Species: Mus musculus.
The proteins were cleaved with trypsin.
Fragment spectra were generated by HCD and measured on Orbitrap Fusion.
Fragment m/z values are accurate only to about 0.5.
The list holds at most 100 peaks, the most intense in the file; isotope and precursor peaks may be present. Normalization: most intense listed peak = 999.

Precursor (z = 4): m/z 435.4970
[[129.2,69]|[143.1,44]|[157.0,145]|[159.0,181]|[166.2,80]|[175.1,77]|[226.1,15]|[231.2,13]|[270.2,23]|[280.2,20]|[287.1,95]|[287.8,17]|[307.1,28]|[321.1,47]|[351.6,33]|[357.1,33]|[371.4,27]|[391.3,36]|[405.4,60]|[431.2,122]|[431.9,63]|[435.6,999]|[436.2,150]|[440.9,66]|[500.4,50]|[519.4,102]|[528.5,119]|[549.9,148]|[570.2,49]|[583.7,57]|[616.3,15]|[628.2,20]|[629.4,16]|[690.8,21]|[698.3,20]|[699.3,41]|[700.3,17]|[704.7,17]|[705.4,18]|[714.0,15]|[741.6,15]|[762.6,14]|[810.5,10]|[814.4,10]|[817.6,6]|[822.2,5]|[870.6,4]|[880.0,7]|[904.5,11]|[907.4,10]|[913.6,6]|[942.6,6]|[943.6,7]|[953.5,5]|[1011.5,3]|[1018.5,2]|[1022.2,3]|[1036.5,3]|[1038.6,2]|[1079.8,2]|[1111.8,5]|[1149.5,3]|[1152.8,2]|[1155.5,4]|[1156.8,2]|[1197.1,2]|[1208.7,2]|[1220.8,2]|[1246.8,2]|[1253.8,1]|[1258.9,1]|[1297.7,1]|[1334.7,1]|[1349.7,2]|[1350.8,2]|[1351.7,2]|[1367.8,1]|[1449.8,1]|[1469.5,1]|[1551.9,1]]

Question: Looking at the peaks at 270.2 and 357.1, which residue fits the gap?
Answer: Gap of 86.9 observed, consistent with residue mass 87.0 for serine (S).

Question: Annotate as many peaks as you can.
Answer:
175.1 → y1
166.2 → y2²⁺
287.1 → y4²⁺
351.6 → y5²⁺
549.9 → y9²⁺
628.2 → y10²⁺
528.5 → y13³⁺
270.2 → b2
357.1 → b3
321.1 → b5²⁺
405.4 → b7²⁺
519.4 → b9²⁺
583.7 → b10²⁺
705.4 → b12²⁺
157.0 → y1-H2O
814.4 → y6-NH3
913.6 → y7-NH3
129.2 → a1
431.2 → precursor-H2O⁴⁺

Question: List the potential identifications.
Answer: RLSQRPAVEELERR
Est. probability: 99%
Lower-ranked matches: none close

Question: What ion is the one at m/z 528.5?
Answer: At m/z 528.5 the ion is y13³⁺, which denotes the last 13 residues (LSQRPAVEELERR), charge 3+.

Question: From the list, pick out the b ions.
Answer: b2, b3, b5, b7, b9, b10 and b12.

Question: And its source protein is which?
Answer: Phosphatase and actin regulator 3 (Phactr3, Q8BYK5), residues 443 to 456.